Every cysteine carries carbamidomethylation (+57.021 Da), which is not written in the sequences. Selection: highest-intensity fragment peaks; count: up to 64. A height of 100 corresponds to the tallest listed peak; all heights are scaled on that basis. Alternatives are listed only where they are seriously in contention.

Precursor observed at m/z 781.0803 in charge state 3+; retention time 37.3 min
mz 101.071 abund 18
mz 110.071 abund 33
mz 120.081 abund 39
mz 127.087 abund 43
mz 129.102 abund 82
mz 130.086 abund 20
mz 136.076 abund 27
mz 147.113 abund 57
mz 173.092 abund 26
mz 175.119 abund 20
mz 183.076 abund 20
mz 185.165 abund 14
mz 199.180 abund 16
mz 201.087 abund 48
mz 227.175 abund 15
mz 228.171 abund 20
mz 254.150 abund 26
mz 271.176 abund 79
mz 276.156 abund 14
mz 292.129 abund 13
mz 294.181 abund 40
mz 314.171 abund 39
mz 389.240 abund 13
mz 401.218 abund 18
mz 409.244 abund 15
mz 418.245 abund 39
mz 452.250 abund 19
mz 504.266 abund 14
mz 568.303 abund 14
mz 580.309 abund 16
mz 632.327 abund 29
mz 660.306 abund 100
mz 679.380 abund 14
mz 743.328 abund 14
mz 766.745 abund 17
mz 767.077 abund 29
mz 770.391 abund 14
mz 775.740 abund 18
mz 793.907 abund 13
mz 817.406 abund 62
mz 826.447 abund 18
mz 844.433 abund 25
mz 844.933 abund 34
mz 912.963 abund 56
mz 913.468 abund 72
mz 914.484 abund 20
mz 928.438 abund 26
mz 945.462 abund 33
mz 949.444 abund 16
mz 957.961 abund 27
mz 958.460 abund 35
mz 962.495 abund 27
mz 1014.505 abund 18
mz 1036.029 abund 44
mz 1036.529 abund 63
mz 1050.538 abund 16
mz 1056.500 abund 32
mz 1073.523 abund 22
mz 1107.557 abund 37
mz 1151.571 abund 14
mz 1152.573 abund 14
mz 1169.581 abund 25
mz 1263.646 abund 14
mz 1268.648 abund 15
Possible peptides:
  (carb)-VKFVHTSVHGVGHSFVQSAFK (98%)
Cleavages seen: 15 of 20; Protein: Phosphopentomutase (PGM2, Q96G03); Location: 248-268; Protein's organism: Homo sapiens; Observed mass: 2340.219 Da; Stretches of unproven order: V1-K2, S7-H9, H13-S14, S18-A19
Ion assignments:
147.113: y1+
294.181: y2+
452.250: y4+
580.309: y5+
679.380: y6+
826.447: y7+
1050.538: y9+
1107.557: y10+
1263.646: y12+
632.327: y12++
793.907: y15++
844.433: y16++
912.963: y17++
962.495: y18++
1036.029: y19++
271.176: b2+
418.245: b3+
568.303: b10++
129.102: y1-H2O+
130.086: y1-NH3+
254.150: b2-NH3+
127.087: b2-H2O++
401.218: b3-NH3+
101.071: Q immonium
110.071: H immonium
120.081: F immonium
844.933: y16++ 13C
913.468: y17++ 13C
1036.529: y19++ 13C

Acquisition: The sample was sourced from Homo sapiens. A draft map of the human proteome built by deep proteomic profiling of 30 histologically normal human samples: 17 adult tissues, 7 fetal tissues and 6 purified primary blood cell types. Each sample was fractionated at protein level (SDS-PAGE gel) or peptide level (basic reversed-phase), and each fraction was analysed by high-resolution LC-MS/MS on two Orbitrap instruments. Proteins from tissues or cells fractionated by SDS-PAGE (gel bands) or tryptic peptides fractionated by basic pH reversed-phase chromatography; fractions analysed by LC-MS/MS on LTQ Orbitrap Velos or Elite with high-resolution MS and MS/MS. Sample details: clinical group: histologically normal; time: adult; material: CD4+ T cells; extract: SDS-PAGE gel protein fractionation; method: gel fractionation, LTQ Orbitrap Velos; fraction: 31. Proteins were proteolysed with trypsin. The peptide ions were fragmented by HCD.